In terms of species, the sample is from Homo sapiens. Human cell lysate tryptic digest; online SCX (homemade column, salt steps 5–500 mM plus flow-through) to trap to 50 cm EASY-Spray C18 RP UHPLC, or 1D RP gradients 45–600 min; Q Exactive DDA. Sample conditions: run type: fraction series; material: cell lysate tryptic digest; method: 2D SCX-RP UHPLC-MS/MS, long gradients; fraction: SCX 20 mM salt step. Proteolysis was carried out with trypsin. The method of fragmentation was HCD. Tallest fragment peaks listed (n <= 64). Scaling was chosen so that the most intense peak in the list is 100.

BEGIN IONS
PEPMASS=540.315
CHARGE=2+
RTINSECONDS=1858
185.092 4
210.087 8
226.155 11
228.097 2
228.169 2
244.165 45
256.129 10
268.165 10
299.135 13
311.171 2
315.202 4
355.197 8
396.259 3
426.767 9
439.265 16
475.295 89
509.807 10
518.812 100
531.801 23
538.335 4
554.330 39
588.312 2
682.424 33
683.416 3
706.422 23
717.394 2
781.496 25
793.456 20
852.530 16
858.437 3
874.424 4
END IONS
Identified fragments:
  210.09 b2-H2O
  226.16 y2-H2O
  228.10 b2
  228.17 internal-VK
  244.17 y2
  268.17 internal-PAV
  299.14 b3
  311.17 internal-PAAA
  315.20 y3
  396.26 internal-PAVK
  426.77 y9++
  475.30 y10++
  531.80 prec-NH3++
  554.33 y6
  682.42 y7
  781.50 y8
  852.53 y9
Proposed peptide: [+43.0058]-SPAVKPAAAPK, probability 0.99
Mods: carbamylation on the N-terminus; Formula: C48H82N14O14; Theoretical neutral mass: 1078.6135 Da; Share of listed intensity explained: 62%; Protein match: Nucleolar and coiled-body phosphoprotein 1 (NOLC1, Q14978); Residues: 397-407; Species: Homo sapiens; Observed mass: 1078.615 Da